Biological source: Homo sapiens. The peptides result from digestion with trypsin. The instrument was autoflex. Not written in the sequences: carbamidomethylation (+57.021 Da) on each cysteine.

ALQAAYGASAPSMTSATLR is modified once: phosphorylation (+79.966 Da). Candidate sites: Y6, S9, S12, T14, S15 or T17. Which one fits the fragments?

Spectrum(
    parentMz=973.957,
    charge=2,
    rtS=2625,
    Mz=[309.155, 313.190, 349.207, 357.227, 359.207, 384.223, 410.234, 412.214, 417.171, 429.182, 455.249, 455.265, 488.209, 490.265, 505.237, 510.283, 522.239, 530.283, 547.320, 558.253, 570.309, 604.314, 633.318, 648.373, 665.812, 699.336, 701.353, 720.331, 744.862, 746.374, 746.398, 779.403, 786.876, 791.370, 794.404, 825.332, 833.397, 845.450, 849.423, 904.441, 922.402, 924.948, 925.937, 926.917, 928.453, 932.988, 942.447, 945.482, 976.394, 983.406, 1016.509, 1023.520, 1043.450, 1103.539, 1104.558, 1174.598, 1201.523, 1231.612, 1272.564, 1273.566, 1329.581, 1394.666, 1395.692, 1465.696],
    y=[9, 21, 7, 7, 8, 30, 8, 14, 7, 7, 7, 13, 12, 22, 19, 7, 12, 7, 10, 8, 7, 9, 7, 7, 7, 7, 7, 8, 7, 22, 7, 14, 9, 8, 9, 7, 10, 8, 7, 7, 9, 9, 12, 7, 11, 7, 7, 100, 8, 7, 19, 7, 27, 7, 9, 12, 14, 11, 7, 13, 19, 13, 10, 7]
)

ALQAAYGASAPS(ph)MTSATLR, modified at S12. Ion evidence (y6 at 648.373 and y7 at 779.403) fits S12, not T14. Fits S12, not S9: y9++ at 522.239, b10 at 904.441 and y9 at 1043.450. ion(s): y5 at 547.320, y6 at 648.373 and y7 at 779.403 | fits: S12 | does not fit: S15.

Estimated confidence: 98%
What each peak is: 945.482 (y9-H3PO4) | 384.223 (b4) | 1043.450 (y9) | 746.374 (b8) | 313.190 (b3) | 1329.581 (y13) | 1016.509 (y10-H3PO4) | 1201.523 (y11) | 779.403 (y7) | 1394.666 (y14-H3PO4) | 455.265 (b5) | 522.239 (y9++) | 1174.598 (y12-H3PO4) | 1231.612 (y13-H3PO4) | 547.320 (y5) | 1465.696 (y15-H3PO4) | 904.441 (b10) | 530.283 (y5-NH3) | 1103.539 (y11-H3PO4) | 648.373 (y6) | 1272.564 (y12)